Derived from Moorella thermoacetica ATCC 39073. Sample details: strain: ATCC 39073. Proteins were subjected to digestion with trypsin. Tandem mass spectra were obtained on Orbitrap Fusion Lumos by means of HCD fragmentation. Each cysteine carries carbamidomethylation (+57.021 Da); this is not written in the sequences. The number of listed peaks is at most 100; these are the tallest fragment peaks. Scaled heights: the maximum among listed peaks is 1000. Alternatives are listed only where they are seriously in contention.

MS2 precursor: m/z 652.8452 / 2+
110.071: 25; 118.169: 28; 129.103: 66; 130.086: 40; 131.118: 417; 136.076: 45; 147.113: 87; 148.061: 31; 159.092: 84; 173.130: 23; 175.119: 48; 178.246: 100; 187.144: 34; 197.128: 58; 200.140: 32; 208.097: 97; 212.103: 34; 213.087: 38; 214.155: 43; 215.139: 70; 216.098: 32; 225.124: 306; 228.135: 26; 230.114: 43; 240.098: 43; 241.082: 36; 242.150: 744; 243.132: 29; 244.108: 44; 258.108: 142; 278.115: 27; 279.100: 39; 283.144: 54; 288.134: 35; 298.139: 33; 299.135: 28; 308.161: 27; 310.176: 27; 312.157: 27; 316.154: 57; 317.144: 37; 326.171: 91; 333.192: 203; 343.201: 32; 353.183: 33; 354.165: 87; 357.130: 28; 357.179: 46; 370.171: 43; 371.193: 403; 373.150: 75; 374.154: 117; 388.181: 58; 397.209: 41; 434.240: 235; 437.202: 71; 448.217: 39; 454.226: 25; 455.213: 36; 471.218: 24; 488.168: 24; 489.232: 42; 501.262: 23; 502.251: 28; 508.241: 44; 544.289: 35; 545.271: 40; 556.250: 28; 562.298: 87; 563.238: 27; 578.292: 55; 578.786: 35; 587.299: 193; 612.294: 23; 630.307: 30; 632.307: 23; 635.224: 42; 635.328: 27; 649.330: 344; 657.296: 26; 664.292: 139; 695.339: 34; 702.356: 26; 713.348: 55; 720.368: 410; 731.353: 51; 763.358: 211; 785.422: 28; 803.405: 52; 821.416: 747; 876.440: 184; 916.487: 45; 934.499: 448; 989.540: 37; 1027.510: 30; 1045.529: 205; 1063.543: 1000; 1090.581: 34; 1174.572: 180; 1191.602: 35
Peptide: LQELTASQTWK (very high, 99%)
Modifications: none
Elemental formula: C58H93N15O19
Error: -1.0 ppm
Intensity explained: 68%
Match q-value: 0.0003
Protein: AAA+ ATPase domain-containing protein (Moth_0638, Q2RKS3)
Protein's organism: Moorella thermoacetica
Order not shown by the fragments: none
Fragment ions: y9 = 1063.543 | y7 = 821.416 | b2 = 242.150 | y8 = 934.499 | y6 = 720.368 | b3 = 371.193 | y5 = 649.330 | b2-NH3 = 225.124 | y3 = 434.240 | y9-H2O = 1045.529 | y2 = 333.192 | y10-H2O²⁺ = 587.299 | y10-NH3 = 1174.572 | internal QE = 258.108 | b3-NH3 = 354.165 | y1 = 147.113 | y4 = 562.298 | W immonium = 159.092 | internal LT = 215.139 | y1-H2O = 129.103 | internal TASQ = 388.181 | internal LT-H2O = 197.128 | y7-H2O = 803.405 | y8-H2O = 916.487 | a2 = 214.155 | internal QT = 230.114 | internal QE-H2O = 240.098 | y1-NH3 = 130.086 | y4-NH3 = 545.271 | internal SQT = 317.144 | y10 = 1191.602 | y4-H2O = 544.289 | internal TW = 288.134 | internal QT-H2O = 212.103 | internal LT-CO = 187.144 | b3-H2O = 353.183 | a3 = 343.201 | internal SQ = 216.098 | internal EL = 243.132 | internal SQT-H2O = 299.135 | y6-H2O = 702.356 | y5-NH3 = 632.307